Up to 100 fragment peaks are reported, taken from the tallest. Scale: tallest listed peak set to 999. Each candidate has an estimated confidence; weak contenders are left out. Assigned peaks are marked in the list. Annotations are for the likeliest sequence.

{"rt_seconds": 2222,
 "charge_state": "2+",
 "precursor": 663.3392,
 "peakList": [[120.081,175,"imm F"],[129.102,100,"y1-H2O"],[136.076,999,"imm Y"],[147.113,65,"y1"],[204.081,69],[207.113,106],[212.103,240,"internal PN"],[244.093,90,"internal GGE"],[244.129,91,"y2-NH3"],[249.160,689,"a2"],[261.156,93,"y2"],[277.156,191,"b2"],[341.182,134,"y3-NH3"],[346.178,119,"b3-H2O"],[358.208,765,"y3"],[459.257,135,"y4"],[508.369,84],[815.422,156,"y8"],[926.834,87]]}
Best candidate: LYSFGGELTPNK (near certain)
Modified residues: none
Molecular formula: C61H92N14O19
Explained intensity: 92%
Bond coverage: 6 of 11
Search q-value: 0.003

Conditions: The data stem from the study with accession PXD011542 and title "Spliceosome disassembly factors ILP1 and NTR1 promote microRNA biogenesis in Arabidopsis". Sampled organism(s): Arabidopsis thaliana. Study of how the intron lariat spliceosome disassembly factors ILP1 and NTR1 promote microRNA biogenesis in Arabidopsis. Immunoprecipitation with GFP-Trap from flowers of plants expressing ILP1-GFP or free GFP (35S-GFP control), followed by LC-MS/MS, identifies ILP1-interacting proteins such as NTR1. Enzymatic digestion was performed using trypsin. Instrument = LTQ Orbitrap Elite; fragmentation = HCD.